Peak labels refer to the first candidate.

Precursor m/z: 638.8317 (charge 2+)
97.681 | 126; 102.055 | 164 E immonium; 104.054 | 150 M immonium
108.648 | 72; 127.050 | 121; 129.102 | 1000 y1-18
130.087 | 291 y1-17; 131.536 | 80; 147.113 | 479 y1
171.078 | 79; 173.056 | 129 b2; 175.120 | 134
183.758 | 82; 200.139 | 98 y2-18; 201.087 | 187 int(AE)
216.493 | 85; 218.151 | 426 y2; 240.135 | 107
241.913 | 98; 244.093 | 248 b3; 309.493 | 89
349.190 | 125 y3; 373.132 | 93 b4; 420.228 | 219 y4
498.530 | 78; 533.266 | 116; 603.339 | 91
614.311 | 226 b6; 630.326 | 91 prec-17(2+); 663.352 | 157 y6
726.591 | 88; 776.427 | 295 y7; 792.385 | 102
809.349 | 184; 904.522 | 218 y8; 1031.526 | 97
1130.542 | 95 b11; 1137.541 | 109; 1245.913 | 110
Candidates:
#1 GDAEKLKDAMAK (prob. 99%)
Modified residues: none; Error: -0.3 ppm; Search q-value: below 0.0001; From protein: Ribosomal protein l7/l12-like protein (LtaPh_3133300, A0A640KPU9); Protein positions: 191-202; Species: Leishmania tarentolae

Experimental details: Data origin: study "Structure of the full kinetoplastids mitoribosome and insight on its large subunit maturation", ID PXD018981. Species in the dataset: Leishmania tarentolae and Trypanosoma cruzi cruzi. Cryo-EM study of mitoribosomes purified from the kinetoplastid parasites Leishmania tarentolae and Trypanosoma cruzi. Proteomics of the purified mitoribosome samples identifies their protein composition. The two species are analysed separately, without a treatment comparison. Peptides were generated by digestion with trypsin. Tandem mass spectra were obtained on Q Exactive.